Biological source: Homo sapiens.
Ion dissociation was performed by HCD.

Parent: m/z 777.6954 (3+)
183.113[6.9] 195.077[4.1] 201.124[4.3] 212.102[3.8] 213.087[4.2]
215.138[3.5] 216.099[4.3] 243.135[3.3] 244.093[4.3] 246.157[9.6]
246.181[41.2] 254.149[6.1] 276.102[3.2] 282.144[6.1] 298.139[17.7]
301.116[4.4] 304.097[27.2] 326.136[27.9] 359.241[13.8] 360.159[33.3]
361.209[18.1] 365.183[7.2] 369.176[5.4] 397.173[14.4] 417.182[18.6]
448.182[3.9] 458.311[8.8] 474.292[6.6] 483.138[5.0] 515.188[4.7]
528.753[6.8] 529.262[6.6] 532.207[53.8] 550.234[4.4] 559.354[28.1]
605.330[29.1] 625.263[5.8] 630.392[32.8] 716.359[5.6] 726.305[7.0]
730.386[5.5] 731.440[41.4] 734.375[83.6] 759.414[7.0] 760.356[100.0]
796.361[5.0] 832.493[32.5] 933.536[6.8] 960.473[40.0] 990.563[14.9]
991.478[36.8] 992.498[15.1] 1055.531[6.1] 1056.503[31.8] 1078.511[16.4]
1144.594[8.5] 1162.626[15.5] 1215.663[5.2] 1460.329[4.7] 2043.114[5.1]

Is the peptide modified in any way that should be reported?
Yes. Reportable: cyclisation to pyroglutamate on the N-terminus.

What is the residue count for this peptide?
It has 23 residues.

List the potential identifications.
[Gln->pyro-Glu]-QDVANNTNEEAGDGTTTATVLAR
ID confidence: almost certain, 99%
Alternatives: -

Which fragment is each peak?
y7: 731.440
y6: 630.392
y8: 832.493
y5: 559.354
b3: 326.136
a3: 298.139
y12: 1162.626
y10: 990.563
b4: 397.173
y3: 359.241
y2: 246.157
y4: 458.311
y12-H2O: 1144.594
b7: 726.305
y9: 933.536
b6: 625.263
a4: 369.176
internal AGDG: 301.116
internal AGD: 244.093

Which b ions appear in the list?
b3, b4, b6 and b7.

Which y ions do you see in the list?
y2, y3, y4, y5, y6, y7, y8, y9, y10 and y12.

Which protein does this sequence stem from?
60 kDa heat shock protein, mitochondrial (HSPD1, P10809), residues 99 to 121.